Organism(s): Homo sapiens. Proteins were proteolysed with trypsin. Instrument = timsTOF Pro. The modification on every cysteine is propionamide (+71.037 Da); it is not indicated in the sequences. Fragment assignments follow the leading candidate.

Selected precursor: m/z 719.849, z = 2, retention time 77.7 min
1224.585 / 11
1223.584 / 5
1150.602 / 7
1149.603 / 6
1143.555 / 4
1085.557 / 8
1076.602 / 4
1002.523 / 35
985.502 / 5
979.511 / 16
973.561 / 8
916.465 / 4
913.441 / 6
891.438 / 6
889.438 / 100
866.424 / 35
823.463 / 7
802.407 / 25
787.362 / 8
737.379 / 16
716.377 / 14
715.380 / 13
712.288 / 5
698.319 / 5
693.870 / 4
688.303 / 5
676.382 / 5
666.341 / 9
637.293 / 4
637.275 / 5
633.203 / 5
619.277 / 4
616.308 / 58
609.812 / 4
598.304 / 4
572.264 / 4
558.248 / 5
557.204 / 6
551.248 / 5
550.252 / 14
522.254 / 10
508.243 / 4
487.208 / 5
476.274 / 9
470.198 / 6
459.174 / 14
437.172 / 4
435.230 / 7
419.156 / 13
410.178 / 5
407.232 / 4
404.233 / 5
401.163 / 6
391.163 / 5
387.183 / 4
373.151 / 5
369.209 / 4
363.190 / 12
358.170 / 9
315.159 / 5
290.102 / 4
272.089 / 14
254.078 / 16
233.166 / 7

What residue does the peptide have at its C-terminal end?
Lysine, written K.

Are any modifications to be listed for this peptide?
None to report.

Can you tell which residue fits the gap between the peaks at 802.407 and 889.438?
Here the gap is 87.031, a match for serine (S) with its residue mass of 87.032.

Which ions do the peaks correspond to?
y3+ at 404.233, y5+ at 616.308, y6+ at 715.380, y7+ at 802.407, y8+ at 889.438, y9+ at 1002.523, y10+ at 1149.603, b3+ at 290.102, b4+ at 437.172, b5+ at 550.252, b6+ at 637.275, y5-H2O+ at 598.304, y9-NH3+ at 985.502, y11-H2O++ at 609.812, b3-H2O+ at 272.089, b4-H2O+ at 419.156, b6-H2O+ at 619.277, a5+ at 522.254, DAW internal at 373.151, y10+ isotope at 1150.602

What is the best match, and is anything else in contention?
DSSFLSSVPDAWK (99%)

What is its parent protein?
Telomerase protein component 1 (TEP1, Q99973), residues 1031 to 1043.

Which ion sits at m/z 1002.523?
The signal at m/z 1002.523 is annotated y9+: the last 9 residues (LSSVPDAWK), charge 1+.

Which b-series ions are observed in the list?
b3, b4, b5 and b6.